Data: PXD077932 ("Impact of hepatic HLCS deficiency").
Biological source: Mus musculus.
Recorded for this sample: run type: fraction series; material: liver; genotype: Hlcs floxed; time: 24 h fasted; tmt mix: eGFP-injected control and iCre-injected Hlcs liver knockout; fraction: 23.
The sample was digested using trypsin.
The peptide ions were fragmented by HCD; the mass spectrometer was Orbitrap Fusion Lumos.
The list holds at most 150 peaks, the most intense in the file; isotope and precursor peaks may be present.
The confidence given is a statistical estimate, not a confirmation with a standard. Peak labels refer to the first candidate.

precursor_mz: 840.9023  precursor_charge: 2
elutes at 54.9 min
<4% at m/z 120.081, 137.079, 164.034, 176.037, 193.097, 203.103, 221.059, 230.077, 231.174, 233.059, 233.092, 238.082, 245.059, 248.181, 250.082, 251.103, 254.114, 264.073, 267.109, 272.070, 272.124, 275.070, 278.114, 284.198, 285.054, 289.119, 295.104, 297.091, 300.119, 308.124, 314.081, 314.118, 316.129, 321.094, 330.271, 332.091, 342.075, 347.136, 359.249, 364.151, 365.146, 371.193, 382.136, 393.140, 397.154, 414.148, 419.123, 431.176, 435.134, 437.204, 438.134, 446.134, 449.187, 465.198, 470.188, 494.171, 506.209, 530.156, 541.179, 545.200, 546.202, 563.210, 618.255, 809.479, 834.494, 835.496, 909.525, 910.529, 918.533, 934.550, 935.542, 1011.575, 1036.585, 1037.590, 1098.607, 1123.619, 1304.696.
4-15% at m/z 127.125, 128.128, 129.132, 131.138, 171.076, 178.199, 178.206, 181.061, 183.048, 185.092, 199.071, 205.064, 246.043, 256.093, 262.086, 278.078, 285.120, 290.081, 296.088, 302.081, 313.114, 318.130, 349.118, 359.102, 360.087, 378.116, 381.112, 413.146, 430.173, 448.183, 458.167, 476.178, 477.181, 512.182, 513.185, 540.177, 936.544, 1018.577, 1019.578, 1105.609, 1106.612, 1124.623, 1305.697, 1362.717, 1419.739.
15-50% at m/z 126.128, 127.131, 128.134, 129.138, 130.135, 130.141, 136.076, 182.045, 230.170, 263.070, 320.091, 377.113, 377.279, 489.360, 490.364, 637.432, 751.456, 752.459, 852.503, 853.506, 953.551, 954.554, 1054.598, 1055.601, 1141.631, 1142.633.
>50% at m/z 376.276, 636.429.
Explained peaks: 376.28 (y1 +K(+229.16)), 489.36 (y2 +I), 636.43 (y3 +F), 751.46 (y4 +D), 852.50 (y5 +T), 953.55 (y6 +T), 1054.60 (y7 +T), 1141.63 (y8 +S), 1304.70 (y9 +Y), 263.07 (b2 +DM(+15.99)), 320.09 (b3 +G), 377.11 (b4 +G), 540.18 (b5 +Y), 359.25 (y1-NH3), 834.49 (y5-H2O), 935.54 (y6-H2O), 1036.59 (y7-H2O), 1123.62 (y8-H2O), 199.07 (b2-CH4SO), 245.06 (b2-H2O), 256.09 (b3-CH4SO), 302.08 (b3-H2O), 313.11 (b4-CH4SO), 359.10 (b4-H2O), 476.18 (b5-CH4SO), 563.21 (b6-CH4SO), 349.12 (a4), 512.18 (a5), 185.09 (int(TT-H2O)), 203.10 (int(TT)), 205.06 (int(M(+15.99)G)), 233.09 (int(YS-H2O)), 251.10 (int(YS)), 262.09 (int(M(+15.99)GG)), 278.11 (int(GGY)), 300.12 (int(TTD-H2O)), 308.12 (int(GYS)), 318.13 (int(TTD)), 364.15 (int(TDF)), 365.15 (int(GGYS)), 465.20 (int(TTDF)), 120.08 (immonium F), 136.08 (immonium Y), 230.17 (intact tag), 126.13 (reporter ion), 127.13 (reporter ion), 127.13 (reporter ion), 128.13 (reporter ion), 128.13 (reporter ion), 129.13 (reporter ion), 129.14 (reporter ion), 130.14 (reporter ion), 130.14 (reporter ion), 131.14 (reporter ion), 137.08 (immonium Y M+1), 231.17 (intact tag M+1), 264.07 (b2 M+1), 314.12 (b4-CH4SO M+1), 321.09 (b3 M+1), 377.28 (y1 M+1), 378.12 (b4 M+1), 477.18 (b5-CH4SO M+1), 490.36 (y2 M+1), 513.19 (a5 M+1), 541.18 (b5 M+1), 637.43 (y3 M+1), 752.46 (y4 M+1)
Call: DM(+15.99)GGYSTTTDFIK(+229.16)
Match confidence: 99%
Lower-ranked matches: n/a
PTMs: oxidation on M2 and a TMT 6/10/11-plex tag on K13 | Calculated monoisotopic mass: 1679.7915 Da | Error: -0.9 ppm | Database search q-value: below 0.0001 | Source protein: Isocitrate dehydrogenase [NAD] subunit, mitochondrial (Idh3b, Q91VA7) | Protein positions: 361-373 | Precursor neutral mass: 1679.790 Da | Residues the ladder does not order: D1-M2